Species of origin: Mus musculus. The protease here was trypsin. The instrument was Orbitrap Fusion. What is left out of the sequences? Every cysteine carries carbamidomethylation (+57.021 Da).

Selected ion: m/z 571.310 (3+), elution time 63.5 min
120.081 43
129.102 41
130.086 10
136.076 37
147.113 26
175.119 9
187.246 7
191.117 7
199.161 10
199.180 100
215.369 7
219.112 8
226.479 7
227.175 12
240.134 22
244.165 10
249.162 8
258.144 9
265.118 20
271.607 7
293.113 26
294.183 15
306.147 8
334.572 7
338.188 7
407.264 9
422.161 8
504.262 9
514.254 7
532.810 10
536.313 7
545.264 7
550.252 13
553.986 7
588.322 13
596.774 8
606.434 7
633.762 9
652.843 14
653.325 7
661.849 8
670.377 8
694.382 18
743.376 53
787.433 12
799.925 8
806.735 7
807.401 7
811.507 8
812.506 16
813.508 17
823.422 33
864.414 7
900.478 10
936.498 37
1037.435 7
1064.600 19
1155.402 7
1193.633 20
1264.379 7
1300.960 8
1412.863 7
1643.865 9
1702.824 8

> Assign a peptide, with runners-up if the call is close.
- LIYEEKLEASELFK	99%

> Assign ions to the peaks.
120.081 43 imm(F)
129.102 41 y(1)-18
130.086 10 y(1)-17
136.076 37 imm(Y)
147.113 26 y(1)
175.119 9 none
187.246 7 none
191.117 7 none
199.161 10 none
199.180 100 a(2)
215.369 7 none
219.112 8 none
226.479 7 none
227.175 12 b(2)
240.134 22 int(EK-18)
244.165 10 none
249.162 8 none
258.144 9 int(EK)
265.118 20 int(YE-28)
271.607 7 none
293.113 26 int(YE)
294.183 15 y(2)
306.147 8 none
334.572 7 none
338.188 7 none
407.264 9 y(3)
422.161 8 none
504.262 9 none
514.254 7 none
532.810 10 y(9)(2+)
536.313 7 y(4)
545.264 7 none
550.252 13 int(YEEK)
553.986 7 none
588.322 13 y(10)-18(2+)
596.774 8 none
606.434 7 none
633.762 9 none
652.843 14 y(11)-18(2+)
653.325 7 b(11)(2+)
661.849 8 y(11)(2+)
670.377 8 none
694.382 18 y(6)
743.376 53 y(12)(2+)
787.433 12 none
799.925 8 y(13)(2+)
806.735 7 none
807.401 7 none
811.507 8 none
812.506 16 none
813.508 17 none
823.422 33 y(7)
864.414 7 none
900.478 10 none
936.498 37 y(8)
1037.435 7 none
1064.600 19 y(9)
1155.402 7 none
1193.633 20 y(10)
1264.379 7 none
1300.960 8 none
1412.863 7 none
1643.865 9 none
1702.824 8 none

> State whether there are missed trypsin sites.
The count is 1, after K6.